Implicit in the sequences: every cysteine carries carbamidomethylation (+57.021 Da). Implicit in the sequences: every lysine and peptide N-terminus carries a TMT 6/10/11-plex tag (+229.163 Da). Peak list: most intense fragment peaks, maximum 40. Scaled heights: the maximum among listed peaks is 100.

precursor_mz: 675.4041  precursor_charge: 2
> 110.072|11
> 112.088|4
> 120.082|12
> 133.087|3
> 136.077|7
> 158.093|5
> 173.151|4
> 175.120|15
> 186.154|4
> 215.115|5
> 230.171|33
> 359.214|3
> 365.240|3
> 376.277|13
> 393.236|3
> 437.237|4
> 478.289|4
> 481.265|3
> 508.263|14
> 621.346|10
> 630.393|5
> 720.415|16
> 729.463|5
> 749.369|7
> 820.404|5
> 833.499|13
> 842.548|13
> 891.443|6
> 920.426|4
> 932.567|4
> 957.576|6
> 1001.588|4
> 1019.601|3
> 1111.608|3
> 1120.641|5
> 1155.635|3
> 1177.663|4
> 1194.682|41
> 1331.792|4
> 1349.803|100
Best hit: YDLVLVSVGR [almost certain, 99%]
Modifications: only the fixed ones | Elemental formula: C59[13C]4H105N14[15N]O17 | Mass error: +1.4 ppm | Share of listed intensity explained: 65% | Cleavages seen: 8 of 9 | Stretches of unproven order: V8-G9
Ions assigned: 175.120 y1 | 630.393 y6 | 729.463 y7 | 842.548 y8 | 957.576 y9 | 393.236 b1 | 508.263 b2 | 621.346 b3 | 720.415 b4 | 833.499 b5 | 932.567 b6 | 1019.601 b7 | 158.093 y1-NH3 | 215.115 y2-NH3 | 1001.588 b7-H2O | 1349.803 precursor | 112.088 immonium R-NH3 | 136.077 immonium Y | 230.171 tag ion

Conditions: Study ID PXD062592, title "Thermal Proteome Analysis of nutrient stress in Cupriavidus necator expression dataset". Sample organism: Cupriavidus necator H16. Sample details: strain: H16; material: cells. Cleavage enzyme: trypsin. The experiment used Q Exactive as its mass spectrometer. Charge deconvolution was applied to those fragments whose charge was readable.